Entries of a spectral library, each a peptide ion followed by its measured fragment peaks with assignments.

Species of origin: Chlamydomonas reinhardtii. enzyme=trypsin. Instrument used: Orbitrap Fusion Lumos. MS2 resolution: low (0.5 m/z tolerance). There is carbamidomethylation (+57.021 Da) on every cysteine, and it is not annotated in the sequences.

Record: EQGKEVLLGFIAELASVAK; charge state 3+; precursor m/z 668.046
[166.07,16]
[177.12,38]
[185.19,21]
[188.18,22]
[210.25,21]
[211.29,14]
[218.20,17] y2
[240.11,16] b2-H2O
[253.95,12]
[283.18,19]
[316.20,19]
[404.37,14] y4
[411.13,15]
[454.24,11]
[475.46,17] y5
[479.22,37]
[480.26,11]
[496.24,12]
[500.12,11]
[515.22,23]
[554.32,13] b5-H2O
[588.32,36] y6
[609.28,12]
[610.38,12]
[627.35,12]
[671.34,13] b6
[699.48,19]
[717.49,26] y7
[742.40,12]
[766.40,33] b7-H2O
[775.57,11]
[784.35,13] b7
[788.48,100] y8
[789.50,49] y8 M+1
[805.42,13]
[806.42,26]
[823.54,14]
[824.49,39]
[833.43,25]
[838.50,11]
[844.55,12] y16^2
[877.55,31]
[878.52,17]
[901.55,28] y9
[902.92,12]
[921.56,43]
[922.60,13]
[936.58,47]
[937.61,42]
[954.47,23] b9
[965.63,62]
[966.53,14]
[1009.68,46]
[1010.62,28]
[1053.67,61]
[1054.69,14]
[1084.64,16]
[1097.65,51]
[1098.70,18]
[1106.60,12]
[1141.69,33]
[1142.70,11]
[1185.76,20]
[1186.79,12]
Conf.: firm

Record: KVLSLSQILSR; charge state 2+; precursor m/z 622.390
[129.15,70]
[129.54,2]
[130.14,4]
[171.11,2]
[175.16,6] y1
[183.21,12]
[185.23,2]
[197.22,9]
[200.24,4] a2
[201.17,2]
[210.26,6] b2-H2O
[211.24,5]
[216.14,2]
[228.17,7] b2
[245.21,2]
[262.21,4] y2
[296.26,2]
[306.20,2]
[313.30,4] a3
[314.21,2]
[323.33,6] b3-H2O
[324.28,3]
[329.19,3]
[341.25,5] b3
[358.17,2]
[375.23,5] y3
[400.33,2]
[410.27,2] b4-H2O
[411.27,2]
[416.21,2]
[428.31,2] b4
[442.28,2]
[488.39,4] y4
[511.26,2]
[513.42,2] a5
[523.39,2] b5-H2O
[529.38,3]
[541.42,2] b5
[613.40,2]
[613.92,3]
[614.43,2]
[616.43,7] y5
[617.42,2] y5 M+1
[642.45,2]
[703.44,33] y6
[704.44,11] y6 M+1
[816.57,21] y7
[817.52,8] y7 M+1
[885.63,4] y8-H2O
[886.61,2]
[903.57,64] y8
[904.61,29] y8 M+1
[905.69,3]
[998.68,5] y9-H2O
[999.63,4]
[1016.69,100] y9
[1017.24,3]
[1017.71,56]
[1018.72,5]
[1115.80,33] y10
[1116.78,20] y10 M+1
[1117.84,2]
[1125.74,3]
[1126.72,2]
Conf.: firm

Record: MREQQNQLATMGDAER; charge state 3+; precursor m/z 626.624
[157.08,20] y1-H2O
[184.11,24]
[185.10,50]
[186.15,48]
[187.15,29]
[195.07,21]
[209.12,22] b3^2
[212.14,47]
[226.17,31]
[230.15,37]
[244.17,23]
[261.21,100]
[262.23,24]
[280.19,22]
[299.22,20]
[308.17,45]
[309.23,21]
[325.25,26]
[326.21,26]
[359.13,18]
[368.70,20]
[375.22,29] y3
[376.20,50]
[386.23,21]
[394.24,21] b6^2
[397.27,31]
[458.27,34] b7^2
[459.31,18]
[475.30,39]
[476.23,26]
[510.29,36]
[511.33,36]
[512.26,19]
[545.29,19] b4
[547.22,56] y5
[574.47,34]
[599.36,19]
[609.38,43]
[610.31,36]
[611.35,20]
[620.11,36]
[661.39,33]
[662.47,25]
[673.40,30] b5
[674.49,30]
[675.38,20]
[678.36,38] y6
[767.44,24]
[767.97,18]
[779.42,84] y7
[787.41,30] b6
[790.49,37]
[791.54,24]
[823.96,19]
[838.00,21]
[850.44,50] y8
[851.42,24] y8 M+1
[901.48,34]
[902.62,22]
[915.55,27] b7
[916.55,21] b7 M+1
[918.54,19]
[919.51,33]
[963.55,18] y9
Conf.: firm

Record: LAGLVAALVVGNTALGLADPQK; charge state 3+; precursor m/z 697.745
[171.17,19]
[186.23,22]
[188.03,21]
[225.06,30]
[226.15,22]
[242.13,70] b3
[284.17,26]
[286.07,18]
[312.17,18]
[327.17,41]
[341.17,31]
[354.17,29]
[355.13,25]
[372.23,100] y3
[374.29,20]
[382.14,17]
[401.11,36]
[410.14,21]
[439.36,22]
[440.61,24]
[441.20,17]
[446.49,19]
[454.25,18] b5
[460.19,17]
[483.28,41] b11^2
[487.38,48] y4
[489.06,29]
[497.35,20] a6
[511.39,31]
[518.52,17]
[525.39,24] b6
[528.38,29]
[531.47,21]
[540.47,18]
[552.89,26]
[565.48,26]
[570.00,25]
[576.30,18]
[596.46,43] b7
[598.48,19]
[614.42,18]
[615.66,17]
[624.34,19]
[633.58,19]
[638.34,17]
[654.38,17] y6-NH3
[661.54,21]
[661.92,23]
[668.89,34]
[679.21,20]
[681.75,18]
[709.50,19] b8
[727.49,17]
[728.47,92] y7
[729.64,19] y7 M+1
[761.35,29]
[773.04,37]
[784.03,18] y16^2
[808.57,23] b9
[838.61,21]
[842.42,28]
[912.53,24] y9
[1013.56,17] y10
[1184.92,19]
Conf.: firm